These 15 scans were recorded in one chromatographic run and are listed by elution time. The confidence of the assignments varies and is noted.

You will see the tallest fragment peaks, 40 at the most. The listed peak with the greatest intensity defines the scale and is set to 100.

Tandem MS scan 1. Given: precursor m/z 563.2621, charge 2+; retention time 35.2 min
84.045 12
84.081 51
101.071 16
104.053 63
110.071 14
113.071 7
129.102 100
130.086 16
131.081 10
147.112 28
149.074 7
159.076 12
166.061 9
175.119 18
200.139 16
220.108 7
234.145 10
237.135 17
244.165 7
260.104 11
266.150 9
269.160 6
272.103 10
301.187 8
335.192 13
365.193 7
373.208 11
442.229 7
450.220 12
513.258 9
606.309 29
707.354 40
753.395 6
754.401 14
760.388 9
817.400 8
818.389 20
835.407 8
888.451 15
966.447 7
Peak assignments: 147.112 is y1 +K, 234.145 is y2 +S, 335.192 is y3 +T, 450.220 is y4 +D, 606.309 is y6 +GV, 707.354 is y7 +T, 835.407 is y8 +Q, 966.447 is y9 +M, 159.076 is b2 +GT, 129.102 is y1-H2O, 130.086 is y1-NH3, 817.400 is y8-H2O, 818.389 is y8-NH3, 272.103 is b3-H2O, 131.081 is a2, 260.104 is int(MQ), 84.045 is Imm-Q-NH3, 84.081 is Imm-K-NH3, 101.071 is Imm-Q, 104.053 is Imm-M
Possible peptides:
- GTMQTGVDTSK selected as M+1 (confidence 0.90)
Theoretical neutral mass: 1123.5179 Da | Cleavages seen: 8 of 10 | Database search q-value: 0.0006 | Observed mass: 1124.510 Da (M+1 peak)

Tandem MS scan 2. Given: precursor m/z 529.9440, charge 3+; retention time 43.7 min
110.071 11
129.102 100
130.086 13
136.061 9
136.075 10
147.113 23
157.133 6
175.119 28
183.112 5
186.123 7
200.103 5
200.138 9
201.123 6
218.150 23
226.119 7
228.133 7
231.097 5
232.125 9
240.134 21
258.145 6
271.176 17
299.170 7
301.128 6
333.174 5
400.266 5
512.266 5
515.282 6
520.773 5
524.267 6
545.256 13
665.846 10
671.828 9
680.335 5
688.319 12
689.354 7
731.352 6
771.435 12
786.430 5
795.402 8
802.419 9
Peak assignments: 147.113 is y1 +K, 218.150 is y2 +A, 515.282 is y5 +PEA, 258.145 is y5²⁺, 731.352 is y7 +ES, 680.335 is y13²⁺, 228.133 is b3 +AGV, 129.102 is y1-H2O, 130.086 is y1-NH3, 201.123 is y2-NH3, 271.176 is y3-H2O, 671.828 is y13-NH3²⁺, 200.138 is a3
Possible peptides:
- AGVQSVGEKESPEAAK selected as M+1 (confidence 0.80)
Observed mass: 1586.810 Da (M+1 peak)

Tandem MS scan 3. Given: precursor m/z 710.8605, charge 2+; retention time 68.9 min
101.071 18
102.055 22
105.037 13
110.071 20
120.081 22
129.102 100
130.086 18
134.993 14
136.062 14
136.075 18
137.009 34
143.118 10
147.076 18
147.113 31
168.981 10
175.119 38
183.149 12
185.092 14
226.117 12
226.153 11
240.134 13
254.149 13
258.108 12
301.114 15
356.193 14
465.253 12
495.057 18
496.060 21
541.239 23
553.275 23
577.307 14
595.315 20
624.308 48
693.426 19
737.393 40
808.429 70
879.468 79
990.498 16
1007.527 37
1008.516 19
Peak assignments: 175.119 is y1 +R, 553.275 is y4 +SQY, 624.308 is y5 +A, 737.393 is y6 +L, 808.429 is y7 +A, 879.468 is y8 +A, 1007.527 is y9 +Q, 990.498 is y9-NH3, 301.114 is int(N(deam)GQ), 101.071 is Imm-Q, 136.075 is Imm-Y
Possible peptides:
- LN(deam)GQQAALASQYR (confidence 0.98)
Theoretical neutral mass: 1419.7106 Da | Cleavages seen: 7 of 12 | Observed mass: 1419.706 Da

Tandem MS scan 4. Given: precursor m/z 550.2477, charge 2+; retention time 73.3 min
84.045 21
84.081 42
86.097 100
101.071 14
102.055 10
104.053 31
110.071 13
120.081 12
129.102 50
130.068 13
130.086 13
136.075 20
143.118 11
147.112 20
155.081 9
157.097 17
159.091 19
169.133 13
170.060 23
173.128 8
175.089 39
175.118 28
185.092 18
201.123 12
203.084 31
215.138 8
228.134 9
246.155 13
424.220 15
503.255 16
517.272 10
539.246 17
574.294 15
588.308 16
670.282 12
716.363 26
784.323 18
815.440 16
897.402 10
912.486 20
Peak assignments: 147.112 is y1 +K, 424.220 is y3 +NY, 539.246 is y4 +N(deam), 670.282 is y5 +M, 784.323 is y6 +N, 897.402 is y7 +L, 203.084 is b2 +MA, 129.102 is y1-H2O, 130.086 is y1-NH3, 175.089 is a2, 228.134 is int(LN), 84.081 is Imm-K-NH3, 86.097 is Imm-L/I, 104.053 is Imm-M, 136.075 is Imm-Y
Possible peptides:
- MALNMN(deam)NYK (confidence 0.95)
Theoretical neutral mass: 1098.4838 Da | Cleavages seen: 6 of 8 | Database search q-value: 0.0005 | Observed mass: 1098.481 Da

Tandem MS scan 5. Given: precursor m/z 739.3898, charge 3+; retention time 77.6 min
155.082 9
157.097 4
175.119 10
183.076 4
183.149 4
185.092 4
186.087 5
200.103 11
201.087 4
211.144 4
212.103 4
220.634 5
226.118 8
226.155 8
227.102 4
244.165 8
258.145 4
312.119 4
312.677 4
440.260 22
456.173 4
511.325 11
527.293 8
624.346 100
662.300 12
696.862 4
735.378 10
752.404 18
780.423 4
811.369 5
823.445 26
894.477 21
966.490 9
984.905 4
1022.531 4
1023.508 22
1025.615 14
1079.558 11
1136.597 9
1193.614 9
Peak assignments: 175.119 is y1 +R, 440.260 is y4 +PPA, 220.634 is y4²⁺, 527.293 is y5 +S, 624.346 is y6 +P, 312.677 is y6²⁺, 752.404 is y7 +Q, 823.445 is y8 +A, 894.477 is y9 +A, 1022.531 is y10 +Q, 1079.558 is y11 +G, 226.155 is b2 +KP, 511.325 is b5 +LTA, 780.423 is b8 +PGD, 966.490 is b10 +GE, 1023.508 is b11 +G, 1136.597 is b12 +L, 1193.614 is b13 +G, 696.862 is b15²⁺ +QA, 735.378 is y7-NH3, 155.082 is int(PG), 157.097 is int(PS-CO), 183.149 is int(PL-CO), 185.092 is int(PS), 186.087 is int(GQ), 200.103 is int(QA), 211.144 is int(PL), 226.118 is int(QP), 456.173 is int(PGDGE)
Possible peptides:
- KPLTAPGDGEGLGQAAQPSPPAR selected as M+1 (confidence 0.99)
Theoretical neutral mass: 2214.1393 Da | Cleavages seen: 14 of 22 | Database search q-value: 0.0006 | Observed mass: 2215.148 Da (M+1 peak)

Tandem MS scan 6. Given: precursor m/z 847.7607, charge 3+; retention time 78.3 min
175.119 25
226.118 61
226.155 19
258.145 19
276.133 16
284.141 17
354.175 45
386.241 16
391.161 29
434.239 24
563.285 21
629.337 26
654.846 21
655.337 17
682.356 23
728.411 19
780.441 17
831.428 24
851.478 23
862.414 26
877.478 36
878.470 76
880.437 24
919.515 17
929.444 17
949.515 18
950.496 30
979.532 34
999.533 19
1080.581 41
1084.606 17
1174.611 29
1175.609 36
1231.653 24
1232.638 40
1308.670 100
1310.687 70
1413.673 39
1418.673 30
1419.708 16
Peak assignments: 175.119 is y1 +R, 780.441 is y7, 851.478 is y8 +A, 979.532 is y10 +GA, 1080.581 is y11 +T, 1308.670 is y13 +PM, 654.846 is y13²⁺, 831.428 is y16²⁺ +PQQ, 226.118 is b2 +QP, 1419.708 is y14-NH3, 563.285 is b6-NH3, 862.414 is b9-NH3, 354.175 is int(QPQ)
Possible peptides:
- QPGPVTNGQPQQPMTGAASGGYIKR selected as M+1 (confidence 0.75)
- QPGPVTN(deam)GQPQQPMTGAASGGYIKR (confidence 0.10)
Either deamidation, or the instrument picked a heavier isotope.
Observed mass: 2540.260 Da (M+1 peak)

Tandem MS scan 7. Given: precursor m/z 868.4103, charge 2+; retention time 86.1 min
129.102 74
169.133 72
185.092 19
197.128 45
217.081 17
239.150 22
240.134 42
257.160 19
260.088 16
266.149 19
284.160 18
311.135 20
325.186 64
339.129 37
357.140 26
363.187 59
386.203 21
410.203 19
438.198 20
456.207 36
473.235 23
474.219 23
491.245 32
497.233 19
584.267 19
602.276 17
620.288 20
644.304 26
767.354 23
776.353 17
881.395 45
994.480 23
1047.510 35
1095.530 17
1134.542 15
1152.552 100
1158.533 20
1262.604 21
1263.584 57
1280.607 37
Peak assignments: 363.187 is y3 +KES, 491.245 is y4 +Q, 620.288 is y5 +E, 767.354 is y6 +F, 881.395 is y7 +N, 994.480 is y8 +I, 1095.530 is y9 +T, 1152.552 is y10 +G, 1280.607 is y11 +Q, 260.088 is b3 +GDS, 357.140 is b4 +P, 456.207 is b5 +V, 584.267 is b6 +Q, 217.081 is y2-H2O, 473.235 is y4-H2O, 474.219 is y4-NH3, 602.276 is y5-H2O, 1134.542 is y10-H2O, 1262.604 is y11-H2O, 1263.584 is y11-NH3, 339.129 is b4-H2O, 438.198 is b5-H2O, 169.133 is int(PV-CO), 185.092 is int(SP), 197.128 is int(PV), 257.160 is int(QK), 266.149 is int(SPV-H2O), 284.160 is int(SPV), 325.186 is int(PVQ), 386.203 is int(EQK)
Possible peptides:
- GDSPVQGTINFEQKES (confidence 0.99)
Theoretical neutral mass: 1734.8061 Da | Cleavages seen: 11 of 15 | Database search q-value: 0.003 | Observed mass: 1734.806 Da

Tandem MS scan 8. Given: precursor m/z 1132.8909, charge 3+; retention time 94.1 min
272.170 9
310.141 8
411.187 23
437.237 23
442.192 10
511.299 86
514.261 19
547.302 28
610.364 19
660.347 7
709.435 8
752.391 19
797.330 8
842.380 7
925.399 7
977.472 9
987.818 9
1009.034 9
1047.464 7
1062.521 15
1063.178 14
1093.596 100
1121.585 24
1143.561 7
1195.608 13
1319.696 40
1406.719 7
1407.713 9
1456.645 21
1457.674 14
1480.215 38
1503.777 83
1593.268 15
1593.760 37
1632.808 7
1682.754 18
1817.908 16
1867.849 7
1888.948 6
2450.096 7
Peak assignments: 272.170 is y2 +PR, 511.299 is y5 +PAA, 610.364 is y6 +V, 709.435 is y7 +V, 1093.596 is y11, 547.302 is y11²⁺, 1319.696 is y13 +PE, 660.347 is y13²⁺, 1406.719 is y14 +S, 1503.777 is y15 +P, 752.391 is y15²⁺, 1632.808 is y16 +E, 1817.908 is y18 +GQ, 1888.948 is y19 +A, 1480.215 is y29²⁺, 1593.268 is y31²⁺ +PE, 437.237 is b4, 1047.464 is b10-NH3, 411.187 is int(PEPS), 442.192 is int(PSEQ), 1407.713 is y14 isotope, 1593.760 is y31²⁺ isotope
Possible peptides:
- PLPEPSEQEGESVKAGQEPSPEPGTEVVPAAPR selected as M+1 (confidence 0.90)
Theoretical neutral mass: 3394.6529 Da | Cleavages seen: 13 of 32 | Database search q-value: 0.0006 | Observed mass: 3395.651 Da (M+1 peak)

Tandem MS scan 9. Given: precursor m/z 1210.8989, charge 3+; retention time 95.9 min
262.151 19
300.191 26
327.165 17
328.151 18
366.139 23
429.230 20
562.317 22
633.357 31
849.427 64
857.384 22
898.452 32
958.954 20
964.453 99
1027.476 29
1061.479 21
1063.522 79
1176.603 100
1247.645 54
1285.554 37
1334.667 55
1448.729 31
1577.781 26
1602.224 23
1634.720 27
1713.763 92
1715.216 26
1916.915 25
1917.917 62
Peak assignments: 562.317 is y6, 633.357 is y7 +A, 849.427 is y9 +TD, 964.453 is y10 +D, 1063.522 is y11 +V, 1176.603 is y12 +L, 1247.645 is y13 +A, 1334.667 is y14 +S, 1448.729 is y15 +N, 1916.915 is y19, 958.954 is y19²⁺, 300.191 is b3 +SLV, 429.230 is b4 +E, 898.452 is b8, 1027.476 is b9 +E, 1713.763 is b16, 857.384 is b16²⁺, 1917.917 is y19 isotope
Possible peptides:
- SLVEPKEDEKGGDVDDPENQNSALVDTDASGGLTK selected as M+1 (confidence 0.85)
Theoretical neutral mass: 3628.6864 Da | Cleavages seen: 14 of 34 | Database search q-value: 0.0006 | Observed mass: 3629.675 Da (M+1 peak)

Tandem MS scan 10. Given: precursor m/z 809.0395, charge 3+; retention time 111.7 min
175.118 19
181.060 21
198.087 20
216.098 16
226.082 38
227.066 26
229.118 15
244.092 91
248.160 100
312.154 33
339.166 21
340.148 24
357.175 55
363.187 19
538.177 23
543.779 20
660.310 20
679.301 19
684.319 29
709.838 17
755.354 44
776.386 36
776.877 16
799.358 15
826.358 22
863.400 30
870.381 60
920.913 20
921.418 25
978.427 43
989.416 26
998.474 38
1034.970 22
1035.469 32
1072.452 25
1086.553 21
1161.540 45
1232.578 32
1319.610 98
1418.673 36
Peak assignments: 248.160 is y2 +TK, 363.187 is y3 +D, 684.319 is y6 +GTY, 755.354 is y7 +A, 870.381 is y8 +N(deam), 998.474 is y9 +K, 1161.540 is y10 +Y, 1232.578 is y11 +A, 1319.610 is y12 +S, 660.310 is y12²⁺, 1418.673 is y13 +V, 709.838 is y13²⁺, 863.400 is y16²⁺ +SGY, 920.913 is y17²⁺ +D, 978.427 is y18²⁺ +D, 1034.970 is y19²⁺ +L, 244.092 is b2 +QD, 357.175 is b3 +I, 226.082 is b2-H2O, 227.066 is b2-NH3, 339.166 is b3-H2O, 340.148 is b3-NH3, 826.358 is b8-H2O, 989.416 is b9-H2O, 216.098 is a2, 229.118 is int(DI), 921.418 is y17²⁺ isotope, 1035.469 is y19²⁺ isotope
Possible peptides:
- QDILDDSGYVSAYKN(deam)AGTYDTK (confidence 0.99)
Theoretical neutral mass: 2424.0969 Da | Cleavages seen: 15 of 21 | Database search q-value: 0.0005 | Observed mass: 2424.097 Da

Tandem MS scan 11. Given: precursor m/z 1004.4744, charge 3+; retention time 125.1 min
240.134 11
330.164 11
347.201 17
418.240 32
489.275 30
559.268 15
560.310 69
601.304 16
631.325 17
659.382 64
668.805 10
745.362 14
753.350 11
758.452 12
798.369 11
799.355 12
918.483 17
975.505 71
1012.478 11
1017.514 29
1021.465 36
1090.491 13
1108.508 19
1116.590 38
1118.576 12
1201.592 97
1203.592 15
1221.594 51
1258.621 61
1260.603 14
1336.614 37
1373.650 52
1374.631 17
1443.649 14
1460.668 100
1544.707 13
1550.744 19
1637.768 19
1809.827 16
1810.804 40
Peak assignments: 347.201 is y3 +TAR, 418.240 is y4 +A, 489.275 is y5 +A, 560.310 is y6 +A, 659.382 is y7 +V, 758.452 is y8 +V, 918.483 is y9 +C(cam), 975.505 is y10 +G, 1201.592 is y12 +PE, 601.304 is y12²⁺, 1258.621 is y13 +G, 1373.650 is y14 +N(deam), 1460.668 is y15 +S, 631.325 is b7, 1021.465 is b11, 1108.508 is b12 +S, 1221.594 is b13 +L, 1336.614 is b14 +D, 668.805 is b14²⁺, 1550.744 is b16 +TL, 1637.768 is b17 +S, 1809.827 is b19 +N(deam)G, 1443.649 is y15-NH3, 1090.491 is b12-H2O, 1203.592 is b13-H2O, 1374.631 is b29-NH3²⁺, 330.164 is int(LDT)
Possible peptides:
- FRGAGAASSTDSLDTLSN(deam)GPEGC(cam)VVAAATAR selected as M+1 (confidence 0.90)
Theoretical neutral mass: 3009.4098 Da | Cleavages seen: 17 of 30 | Observed mass: 3010.401 Da (M+1 peak)

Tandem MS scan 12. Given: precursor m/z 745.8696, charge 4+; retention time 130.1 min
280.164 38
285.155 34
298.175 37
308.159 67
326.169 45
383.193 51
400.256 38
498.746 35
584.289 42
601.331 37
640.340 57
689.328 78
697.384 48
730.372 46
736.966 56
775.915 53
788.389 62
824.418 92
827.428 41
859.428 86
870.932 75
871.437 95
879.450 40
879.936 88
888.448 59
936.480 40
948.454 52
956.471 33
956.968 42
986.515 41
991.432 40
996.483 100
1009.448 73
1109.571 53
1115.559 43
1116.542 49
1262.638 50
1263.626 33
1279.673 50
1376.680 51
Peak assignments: 689.328 is y6, 788.389 is y7 +V, 859.428 is y8 +A, 996.483 is y9 +H, 498.746 is y9²⁺, 1109.571 is y10 +I, 1279.673 is y12 +GL, 640.340 is y12²⁺, 775.915 is y15²⁺ +GTI, 956.471 is y18²⁺ +NSC(cam), 1262.638 is y12-NH3, 326.169 is b5-H2O²⁺, 285.155 is int(IGN), 956.968 is y18²⁺ isotope
Possible peptides:
- VYFMKQ(deam)TIGNSC(cam)GTIGLIHAVANNQDK (confidence 0.40)
- VYFMKQTIGN(deam)SC(cam)GTIGLIHAVANNQDK (confidence 0.15)
- VYFMKQTIGNSC(cam)GTIGLIHAVANNQDK selected as M+1 (confidence 0.15)
Observed mass: 2979.449 Da

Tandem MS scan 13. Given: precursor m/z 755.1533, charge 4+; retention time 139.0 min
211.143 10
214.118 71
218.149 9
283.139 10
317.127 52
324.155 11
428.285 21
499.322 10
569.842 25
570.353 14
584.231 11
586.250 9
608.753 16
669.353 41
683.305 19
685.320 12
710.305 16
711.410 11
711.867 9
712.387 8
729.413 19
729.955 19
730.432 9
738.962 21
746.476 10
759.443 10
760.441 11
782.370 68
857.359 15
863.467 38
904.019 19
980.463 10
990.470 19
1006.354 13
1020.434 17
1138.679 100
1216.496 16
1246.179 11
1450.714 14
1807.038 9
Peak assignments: 218.149 is y2 +AK, 428.285 is y4 +PL, 499.322 is y5 +A, 729.413 is y7 +TE, 1138.679 is y11, 569.842 is y11²⁺, 1807.038 is y17, 904.019 is y17²⁺, 1246.179 is y23²⁺, 863.467 is y24³⁺ +P, 214.118 is b2 +NV, 317.127 is b3 +C, 712.387 is y7-NH3, 211.143 is int(LP), 324.155 is int(PPE), 586.250 is int(PEMEV), 669.353 is int(PTKDQV), 683.305 is int(PPEMEV), 685.320 is int(PEMEVV)
Possible peptides:
- NVCLPPEMEVVPTKDQVPALKTEAPLAK (confidence 0.90)
Theoretical neutral mass: 3016.5977 Da | Cleavages seen: 10 of 27 | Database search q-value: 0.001 | Observed mass: 3016.584 Da

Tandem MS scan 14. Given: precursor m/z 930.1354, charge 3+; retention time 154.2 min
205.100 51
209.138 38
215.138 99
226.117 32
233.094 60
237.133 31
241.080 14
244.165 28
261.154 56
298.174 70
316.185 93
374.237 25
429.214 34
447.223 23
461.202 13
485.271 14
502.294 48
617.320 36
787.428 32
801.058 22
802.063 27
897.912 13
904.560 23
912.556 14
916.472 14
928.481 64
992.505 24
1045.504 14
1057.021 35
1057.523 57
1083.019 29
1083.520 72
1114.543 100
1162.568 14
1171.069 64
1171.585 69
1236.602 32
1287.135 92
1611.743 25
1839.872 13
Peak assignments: 261.154 is y2 +NK, 374.237 is y3 +I, 502.294 is y4 +Q, 617.320 is y5 +D, 787.428 is y7 +GL, 916.472 is y8 +E, 1045.504 is y9 +E, 928.481 is y16²⁺, 992.505 is y17²⁺ +Q, 1057.021 is y18²⁺ +E, 1114.543 is y19²⁺ +D, 1171.069 is y20²⁺ +L, 1236.602 is y21²⁺ +M, 1287.135 is y22²⁺ +T, 215.138 is b2 +TI, 316.185 is b3 +T, 447.223 is b4 +M, 485.271 is y4-NH3, 1162.568 is y20-NH3²⁺, 298.174 is b3-H2O, 429.214 is b4-H2O, 1611.743 is b14-H2O, 205.100 is int(TM-CO), 233.094 is int(TM), 461.202 is int(TMLD), 1057.523 is y18²⁺ isotope
Possible peptides:
- TITMLDEQGEQLNRIEEGLDQINK selected as M+1 (confidence 0.99)
Theoretical neutral mass: 2786.3756 Da | Cleavages seen: 14 of 23 | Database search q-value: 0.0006 | Observed mass: 2787.384 Da (M+1 peak)

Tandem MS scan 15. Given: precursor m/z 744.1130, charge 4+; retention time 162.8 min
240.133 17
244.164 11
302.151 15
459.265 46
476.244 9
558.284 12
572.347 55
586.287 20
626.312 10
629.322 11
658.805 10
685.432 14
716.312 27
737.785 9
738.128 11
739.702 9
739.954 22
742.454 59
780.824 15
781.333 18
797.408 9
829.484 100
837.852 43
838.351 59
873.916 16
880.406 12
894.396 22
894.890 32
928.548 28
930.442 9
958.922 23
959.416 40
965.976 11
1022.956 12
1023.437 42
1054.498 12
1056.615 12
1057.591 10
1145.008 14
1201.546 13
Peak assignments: 459.265 is y4, 572.347 is y5 +I, 685.432 is y6 +I, 742.454 is y7 +G, 829.484 is y8 +S, 928.548 is y9 +V, 1056.615 is y10 +Q, 586.287 is b5, 658.805 is b11²⁺, 716.312 is b12²⁺ +D, 780.824 is b13²⁺ +E, 838.351 is b14²⁺ +N(deam), 894.890 is b15²⁺ +L, 959.416 is b16²⁺ +E, 1023.437 is b17²⁺ +Q, 1145.008 is b20²⁺ +VSG, 1201.546 is b21²⁺ +I, 781.333 is b13²⁺ isotope
Possible peptides:
- RVTNDARENEMDEN(deam)LEQVSGIIGNLR (confidence 0.55)
- RVTNDARENEMDENLEQ(deam)VSGIIGNLR (confidence 0.40)
Too few site-determining ions to place the modification firmly.
Observed mass: 2972.423 Da

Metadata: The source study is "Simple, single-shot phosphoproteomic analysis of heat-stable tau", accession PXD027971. Organisms in this study: Macaca mulatta and Rattus norvegicus. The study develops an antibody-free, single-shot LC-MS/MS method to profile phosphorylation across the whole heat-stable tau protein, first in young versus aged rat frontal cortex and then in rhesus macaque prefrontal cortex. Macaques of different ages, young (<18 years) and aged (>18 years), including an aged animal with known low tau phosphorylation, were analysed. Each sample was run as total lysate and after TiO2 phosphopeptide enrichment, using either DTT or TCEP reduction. Recorded for this sample: material: dorsolateral prefrontal cortex; time: 28.6 years of age; age group: aged; extract: heat-stable fraction, total lysate (unenriched). Proteins were proteolysed with trypsin. MS used: Q Exactive.